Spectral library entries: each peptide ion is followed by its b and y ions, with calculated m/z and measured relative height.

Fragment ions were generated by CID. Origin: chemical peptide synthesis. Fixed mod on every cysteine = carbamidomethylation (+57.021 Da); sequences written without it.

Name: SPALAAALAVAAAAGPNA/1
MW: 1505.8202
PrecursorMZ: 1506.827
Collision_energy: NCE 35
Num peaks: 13
511.287 1 b6
582.325 3 b7
695.409 3 b8
741.389 2 y9
766.446 14 b9
865.514 14 b10
925.510 3 y11
936.551 50 b11
1007.588 66 b12
1078.625 86 b13
1149.663 100 b14
1206.684 89 b15
1417.780 3 b17

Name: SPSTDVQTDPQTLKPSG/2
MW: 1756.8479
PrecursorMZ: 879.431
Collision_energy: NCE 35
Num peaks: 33
260.124 8 y3
373.172 4 b4
388.219 30 y4
414.235 3 y8 2+
471.748 2 y9 2+
488.199 7 b5
501.303 8 y5
586.301 2 y11 2+
587.267 11 b6
602.351 12 y6
715.326 13 b7
730.409 2 y7
743.873 5 y14 2+
749.873 3 b14 2+
787.389 3 y15 2+
798.399 11 b15 2+
816.373 11 b8
827.462 100 y8
835.915 14 y16 2+
841.915 16 b16 2+
931.400 72 b9
942.489 22 y9
1028.453 2 b10
1043.537 25 y10
1156.512 13 b11
1171.595 19 y11
1257.559 6 b12
1270.664 15 y12
1370.643 60 b13
1385.691 6 y13
1486.738 6 y14
1498.738 34 b14
1573.770 3 y15

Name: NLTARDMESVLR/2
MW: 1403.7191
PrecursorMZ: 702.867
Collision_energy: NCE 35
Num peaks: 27
228.134 8 b2
288.203 5 y2
329.182 3 b3
387.271 4 y3
400.219 2 b4
401.697 1 b7 2+
425.210 1 y7 2+
474.303 100 y4
503.261 3 y8 2+
509.735 2 b9 2+
538.779 6 y9 2+
556.320 16 b5
559.269 2 b10 2+
589.303 13 y10 2+
603.346 14 y5
615.811 2 b11 2+
645.845 12 y11 2+
671.347 96 b6
734.387 99 y6
802.388 8 b7
849.413 52 y7
931.430 86 b8
1018.462 15 b9
1076.552 1 y9
1117.531 46 b10
1177.599 2 y10
1230.615 54 b11

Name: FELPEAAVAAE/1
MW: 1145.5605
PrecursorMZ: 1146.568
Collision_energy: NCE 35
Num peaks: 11
390.202 2 b3
531.277 2 y6
616.298 2 b5
660.320 1 y7
687.335 7 b6
757.373 23 y8
758.372 17 b7
857.440 71 b8
870.457 11 y9
928.477 77 b9
999.499 100 y10

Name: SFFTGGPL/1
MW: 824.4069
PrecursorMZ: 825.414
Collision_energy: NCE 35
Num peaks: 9
286.176 6 y3
343.198 12 y4
382.176 6 b3
444.245 62 y5
483.224 17 b4
540.245 19 b5
591.314 77 y6
597.267 100 b6
694.320 8 b7

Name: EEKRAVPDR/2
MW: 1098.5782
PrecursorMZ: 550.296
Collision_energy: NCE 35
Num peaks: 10
175.119 28 y1
357.206 3 y6 2+
387.199 10 y3
421.254 100 y7 2+
463.241 3 b8 2+
486.267 23 y4
543.289 3 b4
557.304 6 y5
713.405 7 y6
925.474 51 b8

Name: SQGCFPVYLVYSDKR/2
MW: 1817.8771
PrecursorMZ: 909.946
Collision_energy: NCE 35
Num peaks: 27
303.214 18 y2
418.241 1 y3
433.150 4 b4
505.273 6 y4
580.218 5 b5
620.340 7 y10 2+
668.336 38 y5
677.271 2 b6
693.874 8 y11 2+
767.405 22 y6
773.890 7 y12 2+
776.340 5 b7
802.401 38 y13 2+
866.430 4 y14 2+
880.489 25 y7
939.403 3 b8
1043.552 28 y8
1052.487 5 b9
1142.620 4 y9
1151.555 8 b10
1239.673 100 y10
1314.619 3 b11
1386.742 17 y11
1516.678 10 b13
1546.772 2 y12
1603.794 8 y13
1644.773 1 b14

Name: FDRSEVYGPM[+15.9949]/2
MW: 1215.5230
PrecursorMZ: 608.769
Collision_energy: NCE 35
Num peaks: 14
263.103 34 b2
320.127 55 y3
419.204 4 b3
477.719 2 b8 2+
483.191 60 y4
506.236 2 b4
526.246 10 b9 2+
582.259 11 y5
635.278 13 b5
711.302 1 y6
734.347 76 b6
798.334 3 y7
897.410 100 b7
954.432 49 b8

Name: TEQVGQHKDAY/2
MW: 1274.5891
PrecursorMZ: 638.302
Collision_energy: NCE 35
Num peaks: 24
182.081 2 y1
231.098 10 b2
253.118 3 y2
359.156 24 b3
368.145 1 y3
409.693 2 y7 2+
454.733 3 b8 2+
458.225 11 b4
459.227 3 y8 2+
496.240 22 y4
512.246 39 b9 2+
515.246 7 b5
523.257 19 y9 2+
547.765 100 b10 2+
587.778 5 y10 2+
633.299 2 y5
643.305 1 b6
761.358 2 y6
780.363 11 b7
818.379 46 y7
908.458 11 b8
917.448 20 y8
1023.485 5 b9
1045.506 5 y9

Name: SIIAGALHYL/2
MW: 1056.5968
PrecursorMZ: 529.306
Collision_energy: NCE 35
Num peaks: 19
201.123 35 b2
295.165 30 y2
314.207 42 b3
382.227 11 b8 2+
385.245 50 b4
429.248 71 y8 2+
432.224 25 y3
442.266 7 b5
463.758 11 b9 2+
485.790 5 y9 2+
513.303 17 b6
545.308 24 y4
616.345 14 y5
626.387 16 b7
673.367 100 y6
744.404 73 y7
763.446 39 b8
857.488 87 y8
926.509 12 b9